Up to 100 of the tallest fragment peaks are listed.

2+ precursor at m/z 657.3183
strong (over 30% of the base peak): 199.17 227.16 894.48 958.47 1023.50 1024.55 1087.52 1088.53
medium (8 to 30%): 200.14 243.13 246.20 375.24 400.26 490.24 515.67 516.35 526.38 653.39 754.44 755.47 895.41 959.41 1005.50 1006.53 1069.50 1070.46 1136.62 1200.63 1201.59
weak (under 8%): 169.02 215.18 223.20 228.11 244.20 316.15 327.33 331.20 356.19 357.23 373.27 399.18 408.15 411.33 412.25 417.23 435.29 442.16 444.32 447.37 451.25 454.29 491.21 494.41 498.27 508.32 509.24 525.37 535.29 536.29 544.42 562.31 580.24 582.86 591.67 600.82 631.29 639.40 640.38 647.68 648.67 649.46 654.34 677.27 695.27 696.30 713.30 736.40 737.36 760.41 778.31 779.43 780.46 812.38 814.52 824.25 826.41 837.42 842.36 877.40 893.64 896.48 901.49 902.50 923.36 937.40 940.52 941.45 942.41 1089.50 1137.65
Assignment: IIEGM[+15.9949]TYDEVK
Match probability: 99%
Mass error: -0.0 ppm | Bond coverage: 9 of 10 | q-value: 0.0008 | Precursor neutral mass: 1312.622 Da | Order not fixed by the main ion series: V10-K11
Annotated peaks:
1087.52  y9
199.17  a2
958.47  y8
1088.53  y9 isotope
227.16  b2
754.44  y6
959.41  y8 isotope
1069.50  y9-H2O
490.24  y4
653.39  y5
1200.63  y10
246.20  y2
1201.59  y10 isotope
375.24  y3
755.47  y6 isotope
901.49  y7
357.23  y3-H2O
941.45  y8-NH3
356.19  b3
491.21  y4 isotope
654.34  y5 isotope
736.40  y6-H2O
940.52  y8-H2O
902.50  y7 isotope
942.41  y8-NH3 isotope

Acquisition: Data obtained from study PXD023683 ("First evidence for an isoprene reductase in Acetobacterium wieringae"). An anaerobic enrichment culture dominated by Acetobacterium wieringae (with a minor Comamonas sp.) was grown on H2/bicarbonate with or without isoprene to find proteins involved in isoprene reduction to methylbutene. Label-free comparative metaproteomics of replicate cultures from both conditions was combined with metagenome-assembled genomes. Recorded for this sample: organism: enrichment culture (Acetobacterium wieringae and Comamonas sp.); material: cells; medium: H2/bicarbonate minimal medium; treatment: no isoprene; time: 10 days. The protease here was trypsin. Fragmentation by HCD; spectra measured on Orbitrap Fusion Lumos. MS2 resolution: low (0.5 m/z tolerance).